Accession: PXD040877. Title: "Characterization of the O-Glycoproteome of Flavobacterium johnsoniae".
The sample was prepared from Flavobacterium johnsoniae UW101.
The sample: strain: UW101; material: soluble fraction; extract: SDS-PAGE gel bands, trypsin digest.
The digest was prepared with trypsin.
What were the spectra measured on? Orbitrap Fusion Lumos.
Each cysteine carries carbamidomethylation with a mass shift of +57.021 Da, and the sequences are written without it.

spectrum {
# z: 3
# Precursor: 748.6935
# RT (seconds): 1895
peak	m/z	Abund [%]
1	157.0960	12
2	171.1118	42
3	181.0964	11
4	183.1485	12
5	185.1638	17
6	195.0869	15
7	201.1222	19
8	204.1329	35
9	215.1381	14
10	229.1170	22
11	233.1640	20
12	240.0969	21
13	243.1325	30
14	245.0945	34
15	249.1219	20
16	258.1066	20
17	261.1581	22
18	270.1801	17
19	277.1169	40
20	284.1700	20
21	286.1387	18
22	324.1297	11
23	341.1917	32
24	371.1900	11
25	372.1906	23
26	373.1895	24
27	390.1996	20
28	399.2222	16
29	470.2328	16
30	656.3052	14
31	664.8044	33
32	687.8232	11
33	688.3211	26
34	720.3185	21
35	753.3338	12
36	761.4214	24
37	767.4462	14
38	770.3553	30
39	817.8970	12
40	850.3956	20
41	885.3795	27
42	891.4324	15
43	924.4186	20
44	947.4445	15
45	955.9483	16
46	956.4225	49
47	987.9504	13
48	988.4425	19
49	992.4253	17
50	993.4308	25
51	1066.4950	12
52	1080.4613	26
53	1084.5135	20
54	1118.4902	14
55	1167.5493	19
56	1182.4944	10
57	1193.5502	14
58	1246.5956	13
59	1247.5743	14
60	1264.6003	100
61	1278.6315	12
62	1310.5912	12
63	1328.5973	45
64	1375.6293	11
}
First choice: LGVEFLEQPM[+15.9949]KADNWEGHK
Reliability: 99%
Runners-up: none in contention
Molecular formula: C100H150N26O31S
Mass error: -4.2 ppm
Intensity explained: 49%
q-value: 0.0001
Peak annotations:
1264.6003 → y(11)-CH4SO
956.4225 → y(8)
1328.5973 → y(11)
171.1118 → b(2)
664.8044 → y(11)(2+)
341.1917 → y(3)
770.3553 → y(6)
885.3795 → y(7)
373.1895 → int PM[+15.9949]K
372.1906 → int EFL-H2O
720.3185 → y(12)-NH3(2+)
1084.5135 → y(9)
284.1700 → y(2)
390.1996 → int EFL
1167.5493 → y(10)-CH4SO
286.1387 → int GVE
270.1801 → b(3)
955.9483 → y(16)-CH4SO(2+)
470.2328 → y(4)
399.2222 → b(4)
656.3052 → y(5)
987.9504 → y(16)(2+)
753.3338 → y(6)-NH3
1310.5912 → y(11)-H2O
1066.4950 → y(9)-H2O
371.1900 → int LEQ
324.1297 → int EGH